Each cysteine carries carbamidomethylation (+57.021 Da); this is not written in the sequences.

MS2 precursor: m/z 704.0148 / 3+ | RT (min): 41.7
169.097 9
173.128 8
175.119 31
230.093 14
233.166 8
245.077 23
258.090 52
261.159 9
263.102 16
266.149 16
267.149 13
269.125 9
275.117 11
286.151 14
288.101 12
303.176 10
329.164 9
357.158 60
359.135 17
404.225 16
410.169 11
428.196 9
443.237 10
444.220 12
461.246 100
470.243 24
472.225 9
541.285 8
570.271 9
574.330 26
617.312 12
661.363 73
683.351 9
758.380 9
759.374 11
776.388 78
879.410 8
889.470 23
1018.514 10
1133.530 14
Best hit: AAAPCVLFFDELDSIGTQR (prob. 99%)
Modified residues: only the fixed ones | Cleavages seen: 11 of 18 | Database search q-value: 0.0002 | Precursor neutral mass: 2109.023 Da | Order taken from the database: A1-V6, F8-D10
Ion assignments: 169.097 -> AP internal | 175.119 -> y1 | 230.093 -> PC-CO internal | 233.166 -> LF-CO internal | 245.077 -> DE internal | 258.090 -> PC internal | 261.159 -> LF internal | 263.102 -> FD internal | 286.151 -> y2-NH3 | 303.176 -> y2 | 357.158 -> PCV internal | 404.225 -> y3 | 410.169 -> FFD internal | 428.196 -> APCV internal | 443.237 -> y4-H2O | 444.220 -> y4-NH3 | 461.246 -> y4 | 470.243 -> PCVL internal | 570.271 -> b6 | 574.330 -> y5 | 617.312 -> PCVLF internal | 661.363 -> y6 | 683.351 -> b7 | 758.380 -> y7-H2O | 776.388 -> y7 | 889.470 -> y8 | 1018.514 -> y9

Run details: Derived from Plasmodium falciparum 3D7. The digesting enzyme was trypsin. The measurements used Q Exactive HF as the mass spectrometer and HCD for fragmentation.